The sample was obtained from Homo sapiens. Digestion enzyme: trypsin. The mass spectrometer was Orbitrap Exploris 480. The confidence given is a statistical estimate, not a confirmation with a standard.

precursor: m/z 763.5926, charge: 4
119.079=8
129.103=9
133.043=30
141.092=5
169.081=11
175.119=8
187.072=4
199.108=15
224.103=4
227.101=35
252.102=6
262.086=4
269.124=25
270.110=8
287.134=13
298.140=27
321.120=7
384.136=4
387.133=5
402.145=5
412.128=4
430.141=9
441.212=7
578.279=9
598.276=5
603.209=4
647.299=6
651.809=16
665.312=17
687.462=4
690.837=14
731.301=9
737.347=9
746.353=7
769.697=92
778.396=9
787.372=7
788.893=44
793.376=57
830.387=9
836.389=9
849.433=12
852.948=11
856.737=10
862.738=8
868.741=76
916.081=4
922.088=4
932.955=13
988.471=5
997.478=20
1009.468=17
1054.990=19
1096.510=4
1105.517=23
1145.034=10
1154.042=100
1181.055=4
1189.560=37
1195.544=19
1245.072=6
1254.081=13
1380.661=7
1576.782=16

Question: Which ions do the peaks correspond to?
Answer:
imm. C(cam) 133.043
y1 175.119
b2 187.072
int. PT 199.108
int. PE 227.101
int. TC[+57.0215] 262.086
b3-H2O 270.110
y2-NH3 287.134
int. PEA 298.140
int. C[+57.0215]PE 387.133
b4-H2O 430.141
y4 578.279
y9 2+ 598.276
int. PTDEC[+57.0215] 603.209
y5-H2O 647.299
y5 665.312
y10 2+ 690.837
int. PTDEC[+57.0215]K 731.301
y17 3+ 737.347
y18 3+ 769.697
y6 778.396
y12 2+ 788.893
y19 3+ 793.376
y20 3+ 836.389
y7 849.433
y13 2+ 852.948
y21 3+ 868.741
y22 3+ 922.088
y14 2+ 932.955
y15-H2O 2+ 988.471
y15 2+ 997.478
y8 1009.468
y16 2+ 1054.990
y17-H2O 2+ 1096.510
y17 2+ 1105.517
y18-H2O 2+ 1145.034
y18 2+ 1154.042
y19-NH3 2+ 1181.055
y19 2+ 1189.560
y9 1195.544
y20-H2O 2+ 1245.072
y20 2+ 1254.081
y10 1380.661
y12 1576.782

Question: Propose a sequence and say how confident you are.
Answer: EGTC[+57.0215]PEAPTDEC[+57.0215]KPVK[+57.0215]WC[+57.0215]ALSHHER (90%)